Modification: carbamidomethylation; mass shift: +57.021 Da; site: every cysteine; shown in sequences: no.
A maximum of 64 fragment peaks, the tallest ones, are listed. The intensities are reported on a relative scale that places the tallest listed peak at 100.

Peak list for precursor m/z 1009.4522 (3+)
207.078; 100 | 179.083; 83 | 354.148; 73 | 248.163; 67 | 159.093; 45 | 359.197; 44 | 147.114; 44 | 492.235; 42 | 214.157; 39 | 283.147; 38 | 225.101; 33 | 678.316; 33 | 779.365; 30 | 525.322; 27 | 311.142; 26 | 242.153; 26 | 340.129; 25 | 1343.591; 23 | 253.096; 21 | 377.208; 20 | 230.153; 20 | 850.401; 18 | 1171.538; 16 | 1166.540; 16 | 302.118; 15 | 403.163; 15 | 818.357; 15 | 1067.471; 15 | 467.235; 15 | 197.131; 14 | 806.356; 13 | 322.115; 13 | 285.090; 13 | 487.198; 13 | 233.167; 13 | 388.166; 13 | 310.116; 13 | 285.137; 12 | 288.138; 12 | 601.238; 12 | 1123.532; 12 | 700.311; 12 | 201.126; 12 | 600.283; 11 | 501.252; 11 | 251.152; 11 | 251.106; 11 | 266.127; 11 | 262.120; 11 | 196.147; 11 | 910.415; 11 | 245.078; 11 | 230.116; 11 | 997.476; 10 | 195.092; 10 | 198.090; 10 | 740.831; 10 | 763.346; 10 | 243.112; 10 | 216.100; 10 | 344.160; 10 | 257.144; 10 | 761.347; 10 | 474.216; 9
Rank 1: unassigned
Precursor neutral mass: 3025.335 Da

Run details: Sample: Borreliella burgdorferi. Sample details: strain: B31; time: stationary phase; method: Q Exactive.